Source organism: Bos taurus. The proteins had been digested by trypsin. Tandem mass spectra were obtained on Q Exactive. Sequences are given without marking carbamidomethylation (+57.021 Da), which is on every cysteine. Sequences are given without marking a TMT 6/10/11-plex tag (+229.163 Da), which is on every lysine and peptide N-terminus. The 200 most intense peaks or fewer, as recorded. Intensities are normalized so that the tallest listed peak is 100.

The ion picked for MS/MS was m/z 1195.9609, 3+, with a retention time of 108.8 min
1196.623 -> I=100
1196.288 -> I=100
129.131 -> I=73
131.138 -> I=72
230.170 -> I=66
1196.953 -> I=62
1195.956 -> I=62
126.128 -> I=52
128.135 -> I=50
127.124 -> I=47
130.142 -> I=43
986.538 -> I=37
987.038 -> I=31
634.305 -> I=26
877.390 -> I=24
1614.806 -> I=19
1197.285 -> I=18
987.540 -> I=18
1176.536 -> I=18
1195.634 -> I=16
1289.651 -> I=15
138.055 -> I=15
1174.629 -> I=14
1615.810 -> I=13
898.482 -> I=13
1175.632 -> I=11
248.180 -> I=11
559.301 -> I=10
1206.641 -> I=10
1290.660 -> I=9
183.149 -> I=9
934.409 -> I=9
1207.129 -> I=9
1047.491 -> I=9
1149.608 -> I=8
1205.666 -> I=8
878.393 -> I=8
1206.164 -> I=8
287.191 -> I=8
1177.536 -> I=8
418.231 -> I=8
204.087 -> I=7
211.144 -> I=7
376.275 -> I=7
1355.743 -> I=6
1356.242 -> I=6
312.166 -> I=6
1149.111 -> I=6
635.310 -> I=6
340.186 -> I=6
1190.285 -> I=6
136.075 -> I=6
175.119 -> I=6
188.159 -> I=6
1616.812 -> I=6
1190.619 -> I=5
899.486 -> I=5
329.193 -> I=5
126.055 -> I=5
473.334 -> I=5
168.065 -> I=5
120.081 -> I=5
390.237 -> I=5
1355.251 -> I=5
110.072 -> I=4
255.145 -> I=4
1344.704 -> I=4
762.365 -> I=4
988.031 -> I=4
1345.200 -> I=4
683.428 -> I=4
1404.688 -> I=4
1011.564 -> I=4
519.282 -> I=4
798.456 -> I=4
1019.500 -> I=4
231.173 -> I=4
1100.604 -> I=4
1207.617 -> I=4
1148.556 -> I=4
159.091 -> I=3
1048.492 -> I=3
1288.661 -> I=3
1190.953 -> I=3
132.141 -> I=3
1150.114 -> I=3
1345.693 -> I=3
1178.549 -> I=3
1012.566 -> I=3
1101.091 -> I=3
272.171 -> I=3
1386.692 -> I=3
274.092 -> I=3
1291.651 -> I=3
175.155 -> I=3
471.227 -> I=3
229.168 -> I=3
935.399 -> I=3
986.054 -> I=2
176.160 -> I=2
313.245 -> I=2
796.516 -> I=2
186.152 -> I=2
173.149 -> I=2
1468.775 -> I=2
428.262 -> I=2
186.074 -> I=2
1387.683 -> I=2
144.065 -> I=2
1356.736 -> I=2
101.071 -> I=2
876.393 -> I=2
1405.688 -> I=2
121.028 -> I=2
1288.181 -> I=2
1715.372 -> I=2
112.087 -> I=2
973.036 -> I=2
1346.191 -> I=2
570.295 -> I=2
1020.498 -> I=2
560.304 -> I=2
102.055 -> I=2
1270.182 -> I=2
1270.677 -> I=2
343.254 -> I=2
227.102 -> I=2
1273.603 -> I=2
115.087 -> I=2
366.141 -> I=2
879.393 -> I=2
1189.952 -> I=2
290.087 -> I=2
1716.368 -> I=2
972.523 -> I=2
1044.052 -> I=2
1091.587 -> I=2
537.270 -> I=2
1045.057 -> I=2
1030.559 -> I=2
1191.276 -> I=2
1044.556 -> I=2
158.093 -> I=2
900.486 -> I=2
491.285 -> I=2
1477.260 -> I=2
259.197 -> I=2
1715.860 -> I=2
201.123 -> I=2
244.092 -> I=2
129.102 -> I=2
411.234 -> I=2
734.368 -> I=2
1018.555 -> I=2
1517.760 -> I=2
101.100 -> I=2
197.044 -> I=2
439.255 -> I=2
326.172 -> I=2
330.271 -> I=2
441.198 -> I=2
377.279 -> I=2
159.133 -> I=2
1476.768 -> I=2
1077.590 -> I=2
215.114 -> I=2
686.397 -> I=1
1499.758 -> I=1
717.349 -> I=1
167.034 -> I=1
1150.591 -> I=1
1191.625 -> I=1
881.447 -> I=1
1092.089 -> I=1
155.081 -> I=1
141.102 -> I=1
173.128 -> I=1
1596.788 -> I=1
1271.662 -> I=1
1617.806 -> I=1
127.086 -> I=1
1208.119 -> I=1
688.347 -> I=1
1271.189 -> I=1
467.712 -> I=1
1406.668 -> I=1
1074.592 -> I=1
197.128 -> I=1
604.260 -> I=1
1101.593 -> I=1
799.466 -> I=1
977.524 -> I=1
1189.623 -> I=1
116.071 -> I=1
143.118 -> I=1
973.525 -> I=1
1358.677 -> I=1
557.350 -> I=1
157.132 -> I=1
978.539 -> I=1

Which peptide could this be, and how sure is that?
GMTDQDGLEPIIDKPLDDYLPLEMVGPR
Probability correct: 0.99
Also possible: none close

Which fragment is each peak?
[(101.071, "imm(Q)"), (102.055, "imm(E)"), (112.087, "imm(R-NH3)"), (126.128, "reporter ion"), (127.086, "internal GP-CO"), (127.124, "reporter ion"), (128.135, "reporter ion"), (129.131, "reporter ion"), (130.142, "reporter ion"), (131.138, "reporter ion"), (132.141, "reporter ion M+1"), (136.075, "imm(Y)"), (155.081, "internal GP"), (158.093, "y1-NH3"), (175.119, "y1"), (183.149, "internal PI-CO"), (211.144, "internal PI"), (227.102, "internal EP"), (230.170, "cleaved tag"), (231.173, "cleaved tag M+1"), (244.092, "internal DQ"), (255.145, "y2-NH3"), (259.197, "a1"), (272.171, "y2"), (287.191, "b1"), (312.166, "y3-NH3"), (326.172, "internal PLD"), (329.193, "y3"), (340.186, "internal LEP"), (390.237, "a2"), (411.234, "y4-NH3"), (418.231, "b2"), (428.262, "y4"), (439.255, "internal PIID"), (441.198, "internal PLDD"), (471.227, "internal PLEM"), (491.285, "a3"), (519.282, "b3"), (559.301, "y5"), (560.304, "y5 M+1"), (570.295, "internal PLEMV"), (604.260, "internal PLDDY"), (634.305, "b4"), (635.310, "b4 M+1"), (683.428, "internal IDKP"), (688.347, "y6"), (717.349, "internal PLDDYL"), (734.368, "a5"), (762.365, "b5"), (796.516, "internal PIIDK"), (877.390, "b6"), (878.393, "b6 M+1"), (879.393, "b6 M+2"), (881.447, "y8-NH3"), (898.482, "y8"), (899.486, "y8 M+1"), (900.486, "y8 M+2"), (934.409, "b7"), (977.524, "b14-H2O^2"), (986.538, "b14^2"), (987.038, "b14^2 M+1"), (987.540, "b14^2 M+2"), (1011.564, "y9"), (1012.566, "y9 M+1"), (1019.500, "a8"), (1020.498, "a8 M+1"), (1044.052, "y16^2"), (1044.556, "y16^2 M+1"), (1045.057, "y16^2 M+2"), (1047.491, "b8"), (1048.492, "b8 M+1"), (1091.587, "b16^2"), (1092.089, "b16^2 M+1"), (1100.604, "y17^2"), (1149.111, "b17^2"), (1149.608, "b17^2 M+1"), (1150.114, "b17^2 M+2"), (1174.629, "y10"), (1175.632, "y10 M+1"), (1176.536, "b9"), (1177.536, "b9 M+1"), (1178.549, "b9 M+2"), (1190.285, "precursor-NH3^3"), (1190.619, "precursor-NH3^3 M+1"), (1190.953, "precursor-NH3^3 M+2"), (1195.956, "precursor^3"), (1196.288, "precursor^3 M+1"), (1196.623, "precursor^3 M+2"), (1196.953, "precursor^3 M+3"), (1205.666, "y19^2"), (1206.164, "y19^2 M+1"), (1206.641, "b18^2"), (1270.182, "y20^2"), (1270.677, "y20^2 M+1"), (1271.189, "y20^2 M+2"), (1271.662, "y11-H2O"), (1273.603, "b10"), (1289.651, "y11"), (1290.660, "y11 M+1"), (1344.704, "b20^2"), (1345.200, "b20^2 M+1"), (1345.693, "b20^2 M+2"), (1346.191, "b20^2 M+3"), (1355.251, "y22^2"), (1355.743, "y22^2 M+1"), (1356.242, "y22^2 M+2"), (1356.736, "y22^2 M+3"), (1358.677, "a11"), (1386.692, "b11"), (1404.688, "y12"), (1405.688, "y12 M+1"), (1476.768, "y24^2"), (1477.260, "y24^2 M+1"), (1499.758, "b12"), (1517.760, "y13"), (1596.788, "b13-H2O"), (1614.806, "b13"), (1615.810, "b13 M+1"), (1616.812, "b13 M+2"), (1617.806, "b13 M+3")]

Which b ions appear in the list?
b1, b2, b3, b4, b5, b6, b7, b8, b9, b10, b11, b12, b13, b14, b16, b17, b18 and b20.